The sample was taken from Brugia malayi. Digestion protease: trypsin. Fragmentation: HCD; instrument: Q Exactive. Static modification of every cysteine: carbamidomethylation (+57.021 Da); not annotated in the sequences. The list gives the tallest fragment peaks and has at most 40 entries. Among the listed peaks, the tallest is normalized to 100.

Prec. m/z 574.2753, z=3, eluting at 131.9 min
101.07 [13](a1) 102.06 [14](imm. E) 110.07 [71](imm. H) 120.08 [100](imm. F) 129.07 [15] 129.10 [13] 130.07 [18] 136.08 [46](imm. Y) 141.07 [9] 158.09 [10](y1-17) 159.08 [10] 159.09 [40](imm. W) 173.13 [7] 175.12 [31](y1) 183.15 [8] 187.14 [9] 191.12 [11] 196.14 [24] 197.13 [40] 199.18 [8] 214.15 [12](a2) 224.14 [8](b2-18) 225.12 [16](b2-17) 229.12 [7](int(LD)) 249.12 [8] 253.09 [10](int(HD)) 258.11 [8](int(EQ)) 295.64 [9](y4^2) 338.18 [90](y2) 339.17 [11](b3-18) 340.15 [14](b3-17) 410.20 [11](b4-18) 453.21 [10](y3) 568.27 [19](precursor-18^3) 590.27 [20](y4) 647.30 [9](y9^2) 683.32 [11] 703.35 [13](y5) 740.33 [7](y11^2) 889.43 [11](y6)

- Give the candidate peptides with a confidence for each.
  QLDAFEQWLHDYR
Reliability: 99%
Also possible: n/a

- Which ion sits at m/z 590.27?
  The signal at m/z 590.27 is annotated y4: the last 4 residues (HDYR), charge 1+.